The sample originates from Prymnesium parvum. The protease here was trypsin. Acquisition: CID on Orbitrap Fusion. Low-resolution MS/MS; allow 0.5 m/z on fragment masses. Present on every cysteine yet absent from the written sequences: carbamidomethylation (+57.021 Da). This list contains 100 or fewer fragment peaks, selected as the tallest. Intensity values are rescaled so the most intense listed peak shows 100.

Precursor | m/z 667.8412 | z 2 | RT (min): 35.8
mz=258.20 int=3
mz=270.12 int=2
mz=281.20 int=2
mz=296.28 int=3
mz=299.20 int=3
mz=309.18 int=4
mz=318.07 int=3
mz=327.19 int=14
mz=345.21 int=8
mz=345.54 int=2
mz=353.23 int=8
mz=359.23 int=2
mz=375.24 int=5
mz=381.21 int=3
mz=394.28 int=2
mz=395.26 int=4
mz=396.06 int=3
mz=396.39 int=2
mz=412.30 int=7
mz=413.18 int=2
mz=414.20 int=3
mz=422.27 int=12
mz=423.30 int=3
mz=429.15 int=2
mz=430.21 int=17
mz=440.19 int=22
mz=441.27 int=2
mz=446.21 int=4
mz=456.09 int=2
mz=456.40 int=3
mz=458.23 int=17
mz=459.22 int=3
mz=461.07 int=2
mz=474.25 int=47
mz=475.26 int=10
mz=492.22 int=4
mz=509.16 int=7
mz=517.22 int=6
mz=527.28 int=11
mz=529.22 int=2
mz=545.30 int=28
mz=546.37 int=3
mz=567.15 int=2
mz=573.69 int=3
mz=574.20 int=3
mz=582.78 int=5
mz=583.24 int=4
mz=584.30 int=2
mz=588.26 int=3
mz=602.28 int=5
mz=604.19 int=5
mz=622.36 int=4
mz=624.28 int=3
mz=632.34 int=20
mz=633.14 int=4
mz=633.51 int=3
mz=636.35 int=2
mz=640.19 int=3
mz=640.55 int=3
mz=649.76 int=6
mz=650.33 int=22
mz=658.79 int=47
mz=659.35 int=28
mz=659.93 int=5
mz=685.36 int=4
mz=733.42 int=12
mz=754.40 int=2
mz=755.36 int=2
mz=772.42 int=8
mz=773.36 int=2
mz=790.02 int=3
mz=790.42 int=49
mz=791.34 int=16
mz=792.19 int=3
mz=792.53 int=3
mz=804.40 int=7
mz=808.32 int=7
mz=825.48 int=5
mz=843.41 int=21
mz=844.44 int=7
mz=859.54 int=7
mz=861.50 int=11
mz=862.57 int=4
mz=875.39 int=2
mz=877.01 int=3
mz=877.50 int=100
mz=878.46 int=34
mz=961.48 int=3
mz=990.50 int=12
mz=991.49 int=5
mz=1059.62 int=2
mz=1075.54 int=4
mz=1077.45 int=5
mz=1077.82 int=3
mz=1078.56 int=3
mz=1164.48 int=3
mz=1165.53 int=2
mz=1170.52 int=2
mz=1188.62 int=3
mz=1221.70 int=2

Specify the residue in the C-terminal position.
It is lysine (K).

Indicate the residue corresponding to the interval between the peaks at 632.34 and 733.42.
Observed difference: 101.08. Matching residue: threonine (T). Residue mass: 101.05.

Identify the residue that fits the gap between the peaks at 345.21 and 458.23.
The gap is 113.02, which matches leucine or isoleucine (L/I), residue mass 113.08.

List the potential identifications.
IGSSISGTSAPTEK, 0.99

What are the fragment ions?
b4-H2O+ at 327.19; b4+ at 345.21; y3-H2O+ at 359.23; a5+ or y9-H2O++ at 430.21; b5-H2O+ at 440.19; b5+ at 458.23; b5+ isotope at 459.22; y4+ at 474.25; y4+ isotope at 475.26; b6-H2O+ or y5-H2O+ at 527.28; y5+ or b6+ at 545.30; y6+ at 632.34; prec-H2O++ at 658.79; b8-H2O+ at 685.36; y7+ at 733.42; y8+ at 790.42; y8+ isotope at 791.34; b10-H2O+ at 843.41; b10-H2O+ isotope at 844.44; b10+ at 861.50; b10+ isotope at 862.57; y9+ at 877.50; y9+ isotope at 878.46; y10+ at 990.50; y10+ isotope at 991.49; b13-H2O+ at 1170.52; b13+ at 1188.62; y13+ at 1221.70